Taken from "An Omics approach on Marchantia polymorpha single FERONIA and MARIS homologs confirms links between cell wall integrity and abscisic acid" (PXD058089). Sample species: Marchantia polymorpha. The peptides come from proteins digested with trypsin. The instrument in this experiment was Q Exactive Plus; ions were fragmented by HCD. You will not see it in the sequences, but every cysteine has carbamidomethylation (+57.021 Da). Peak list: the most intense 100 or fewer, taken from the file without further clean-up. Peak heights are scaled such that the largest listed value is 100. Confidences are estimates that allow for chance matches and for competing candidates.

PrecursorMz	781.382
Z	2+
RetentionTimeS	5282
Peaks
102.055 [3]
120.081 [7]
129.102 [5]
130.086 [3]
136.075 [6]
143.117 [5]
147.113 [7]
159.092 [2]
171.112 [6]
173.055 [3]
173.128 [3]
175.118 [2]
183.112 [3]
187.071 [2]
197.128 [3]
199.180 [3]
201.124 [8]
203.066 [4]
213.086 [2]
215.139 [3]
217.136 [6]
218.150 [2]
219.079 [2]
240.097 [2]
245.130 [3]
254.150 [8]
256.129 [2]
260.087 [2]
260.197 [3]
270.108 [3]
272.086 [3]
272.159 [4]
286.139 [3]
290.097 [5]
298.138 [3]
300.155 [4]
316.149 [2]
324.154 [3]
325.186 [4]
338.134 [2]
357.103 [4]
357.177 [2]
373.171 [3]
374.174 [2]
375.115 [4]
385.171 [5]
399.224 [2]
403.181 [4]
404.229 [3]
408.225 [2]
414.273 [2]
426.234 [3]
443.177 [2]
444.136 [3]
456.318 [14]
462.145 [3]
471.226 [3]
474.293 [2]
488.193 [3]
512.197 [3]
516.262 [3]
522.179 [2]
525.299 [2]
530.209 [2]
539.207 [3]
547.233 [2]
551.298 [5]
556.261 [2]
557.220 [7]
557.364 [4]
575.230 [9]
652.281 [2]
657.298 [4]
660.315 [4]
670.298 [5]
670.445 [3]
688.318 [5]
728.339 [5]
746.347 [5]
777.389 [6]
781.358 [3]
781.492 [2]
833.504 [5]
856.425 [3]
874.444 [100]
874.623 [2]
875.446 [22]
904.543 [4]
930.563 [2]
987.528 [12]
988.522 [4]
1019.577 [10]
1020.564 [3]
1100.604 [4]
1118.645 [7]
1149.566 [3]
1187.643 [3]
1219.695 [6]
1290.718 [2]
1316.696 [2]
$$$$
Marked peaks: 147.11 is y1+ +K, 218.15 is y2+ +A, 404.23 is y3+ +W, 551.30 is y4+ +F, 777.39 is y6+ +PE, 874.44 is y7+ +P, 987.53 is y8+ +L, 1100.60 is y9+ +L, 1187.64 is y10+ +S, 173.06 is b2+ +GD, 260.09 is b3+ +S, 375.12 is b4+ +D, 462.15 is b5+ +S, 575.23 is b6+ +L, 688.32 is b7+ +L, 129.10 is y1-H2O+, 130.09 is y1-NH3+, 201.12 is y2-NH3+, 357.10 is b4-H2O+, 444.14 is b5-H2O+, 557.22 is b6-H2O+, 670.30 is b7-H2O+, 547.23 is a6+, 660.32 is a7+, 203.07 is internal DS, 272.09 is internal SDS-H2O, 290.10 is internal SDS, 298.14 is internal DSL-H2O, 316.15 is internal DSL, 324.15 is internal PPE, 403.18 is internal SDSL, 471.23 is internal PPEF, 657.30 is internal PPEFW, 728.34 is internal PPEFWA, 102.06 is immonium E, 120.08 is immonium F, 159.09 is immonium W, 875.45 is y7+ iso1
Best hit: GDSDSLLPPEFWAK (confidence 99%)
Mods: none
Chemical formula: C72H104N16O23
Matched intensity: 57%
Bond coverage: 11 of 13
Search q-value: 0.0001
Source protein: Uncharacterized protein (AXG93_1838s1170, A0A176WFB2)
Position in protein: 343-356
Protein's organism: Marchantia polymorpha
Neutral mass: 1560.749 Da
Order taken from the database: G1-D2, P9-E10